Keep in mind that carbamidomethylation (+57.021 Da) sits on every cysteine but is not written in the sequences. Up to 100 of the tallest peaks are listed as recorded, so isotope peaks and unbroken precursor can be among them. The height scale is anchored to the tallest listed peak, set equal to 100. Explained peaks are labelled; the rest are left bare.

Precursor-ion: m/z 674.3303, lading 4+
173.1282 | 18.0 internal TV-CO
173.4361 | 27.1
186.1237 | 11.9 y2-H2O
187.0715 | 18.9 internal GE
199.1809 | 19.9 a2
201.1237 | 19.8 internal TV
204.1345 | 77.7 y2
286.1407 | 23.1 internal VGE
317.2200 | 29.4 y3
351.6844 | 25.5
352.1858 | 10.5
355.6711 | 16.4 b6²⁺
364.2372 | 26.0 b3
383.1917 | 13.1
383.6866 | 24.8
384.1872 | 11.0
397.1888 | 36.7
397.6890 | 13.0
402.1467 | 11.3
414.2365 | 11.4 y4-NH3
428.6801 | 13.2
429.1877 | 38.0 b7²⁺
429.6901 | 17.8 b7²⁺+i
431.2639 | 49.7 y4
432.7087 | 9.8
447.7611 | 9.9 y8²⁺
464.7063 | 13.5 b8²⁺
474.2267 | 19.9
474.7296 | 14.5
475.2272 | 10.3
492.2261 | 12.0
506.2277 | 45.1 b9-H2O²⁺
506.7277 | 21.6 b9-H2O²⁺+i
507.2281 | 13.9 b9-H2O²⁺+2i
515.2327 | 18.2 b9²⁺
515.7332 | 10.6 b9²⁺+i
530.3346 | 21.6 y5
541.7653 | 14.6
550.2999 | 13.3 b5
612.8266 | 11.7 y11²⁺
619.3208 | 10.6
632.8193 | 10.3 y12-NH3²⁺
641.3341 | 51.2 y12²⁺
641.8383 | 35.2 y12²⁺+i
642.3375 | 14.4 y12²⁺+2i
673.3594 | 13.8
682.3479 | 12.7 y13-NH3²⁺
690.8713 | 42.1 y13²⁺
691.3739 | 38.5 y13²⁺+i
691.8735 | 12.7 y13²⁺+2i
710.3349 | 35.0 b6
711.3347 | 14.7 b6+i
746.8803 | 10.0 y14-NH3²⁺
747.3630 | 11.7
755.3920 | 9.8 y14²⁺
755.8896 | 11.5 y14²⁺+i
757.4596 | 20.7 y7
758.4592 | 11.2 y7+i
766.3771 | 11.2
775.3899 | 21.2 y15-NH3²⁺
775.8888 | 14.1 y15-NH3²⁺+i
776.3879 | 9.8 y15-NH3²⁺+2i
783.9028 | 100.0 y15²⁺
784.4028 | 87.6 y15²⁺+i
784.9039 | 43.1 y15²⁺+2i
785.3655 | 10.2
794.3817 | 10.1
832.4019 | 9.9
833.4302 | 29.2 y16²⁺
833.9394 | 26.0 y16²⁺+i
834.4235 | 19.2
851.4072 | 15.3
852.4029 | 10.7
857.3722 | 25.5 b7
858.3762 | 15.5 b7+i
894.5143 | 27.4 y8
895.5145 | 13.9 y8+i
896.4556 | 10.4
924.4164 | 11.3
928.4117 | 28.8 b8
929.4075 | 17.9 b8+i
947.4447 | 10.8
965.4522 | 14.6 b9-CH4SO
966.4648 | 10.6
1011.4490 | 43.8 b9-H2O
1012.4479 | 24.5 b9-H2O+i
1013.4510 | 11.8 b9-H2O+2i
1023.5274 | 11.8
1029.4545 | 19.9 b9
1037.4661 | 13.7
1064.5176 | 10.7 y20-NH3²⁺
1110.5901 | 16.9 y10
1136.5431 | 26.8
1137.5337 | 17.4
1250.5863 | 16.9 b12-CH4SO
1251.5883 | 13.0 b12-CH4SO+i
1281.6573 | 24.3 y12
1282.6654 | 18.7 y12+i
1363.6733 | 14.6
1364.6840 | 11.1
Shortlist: {"LIHGECM[Oxidation]ATVGEVGNSEHNLVNIGK": 0.50, "LIHGECM[Oxidation]ATVGEVGNSEHNLVNLGK": 0.50}
Neutral mass: 2693.292 Da

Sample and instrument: Organism(s): Fusobacterium nucleatum subsp. nucleatum ATCC 23726. Sample conditions: strain: ATCC 23726. The proteins were cleaved with trypsin. Instrument used: Orbitrap Fusion. Fragmentation used: HCD.